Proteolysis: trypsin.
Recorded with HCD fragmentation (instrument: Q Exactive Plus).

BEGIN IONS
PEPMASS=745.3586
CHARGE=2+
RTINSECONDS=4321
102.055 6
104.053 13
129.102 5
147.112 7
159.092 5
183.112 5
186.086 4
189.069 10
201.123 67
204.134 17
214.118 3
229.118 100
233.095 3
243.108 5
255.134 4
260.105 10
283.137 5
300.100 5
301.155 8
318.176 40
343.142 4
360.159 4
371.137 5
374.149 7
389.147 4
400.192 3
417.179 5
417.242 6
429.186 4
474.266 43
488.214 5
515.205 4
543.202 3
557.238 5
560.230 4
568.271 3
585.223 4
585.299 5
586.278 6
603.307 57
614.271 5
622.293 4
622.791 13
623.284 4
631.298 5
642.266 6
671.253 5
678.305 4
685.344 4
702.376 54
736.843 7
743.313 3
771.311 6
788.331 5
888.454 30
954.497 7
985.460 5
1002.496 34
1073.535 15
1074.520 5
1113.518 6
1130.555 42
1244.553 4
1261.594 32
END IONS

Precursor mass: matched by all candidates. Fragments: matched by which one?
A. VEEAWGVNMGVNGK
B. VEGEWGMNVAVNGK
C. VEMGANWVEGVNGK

Option C.

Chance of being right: 99%
Labelled peaks:
b2: 229.118
a2: 201.123
y6: 603.307
y7: 702.376
y5: 474.266
y11: 1130.555
y3: 318.176
y9: 1002.496
y12: 1261.594
y8: 888.454
y2: 204.134
y10: 1073.535
y12-NH3(2+): 622.791
imm M: 104.053
internal MG: 189.069
internal MGA: 260.105
precursor-NH3(2+): 736.843
internal MGAN: 374.149
y1: 147.112
b7-NH3: 771.311
imm E: 102.055
y4: 417.242
y6-NH3: 586.278
y11-NH3: 1113.518
imm W: 159.092
b5: 488.214
y12(2+): 631.298
internal GAN: 243.108
b7: 788.331
y1-H2O: 129.102
y6-H2O: 585.299
b4: 417.179
internal GANW: 429.186
internal EMGA: 389.147
internal AN: 186.086
y7-NH3: 685.344
b3: 360.159
y12-H2O(2+): 622.293
internal VN: 214.118